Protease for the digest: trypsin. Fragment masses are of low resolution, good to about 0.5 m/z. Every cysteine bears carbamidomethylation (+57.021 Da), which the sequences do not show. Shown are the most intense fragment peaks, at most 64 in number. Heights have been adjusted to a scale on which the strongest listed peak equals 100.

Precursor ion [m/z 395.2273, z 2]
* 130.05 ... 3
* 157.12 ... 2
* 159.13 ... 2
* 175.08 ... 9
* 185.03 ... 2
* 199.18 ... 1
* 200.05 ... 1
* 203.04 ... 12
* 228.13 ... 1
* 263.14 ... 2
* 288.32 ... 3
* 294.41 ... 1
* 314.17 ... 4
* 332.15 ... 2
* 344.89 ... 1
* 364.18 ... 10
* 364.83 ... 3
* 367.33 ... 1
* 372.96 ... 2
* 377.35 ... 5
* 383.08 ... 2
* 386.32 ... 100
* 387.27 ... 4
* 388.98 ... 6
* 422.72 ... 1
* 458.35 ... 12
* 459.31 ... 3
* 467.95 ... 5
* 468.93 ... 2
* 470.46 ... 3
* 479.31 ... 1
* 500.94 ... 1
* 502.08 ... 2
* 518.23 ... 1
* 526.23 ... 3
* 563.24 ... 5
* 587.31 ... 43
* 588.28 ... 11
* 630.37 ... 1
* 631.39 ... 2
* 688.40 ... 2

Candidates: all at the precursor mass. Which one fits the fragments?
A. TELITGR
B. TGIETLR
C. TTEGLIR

C fits best. How many b and y ions does each candidate match? 3 for A, 9 for B and 11 for C.

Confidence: secure
Fragment matches: 175.08 y1 or a2, 185.03 b2-H2O, 203.04 b2, 288.32 y2, 314.17 b3-H2O, 332.15 b3, 386.32 p-H2O^2, 458.35 y4, 459.31 y4 13C, 587.31 y5, 588.28 y5 13C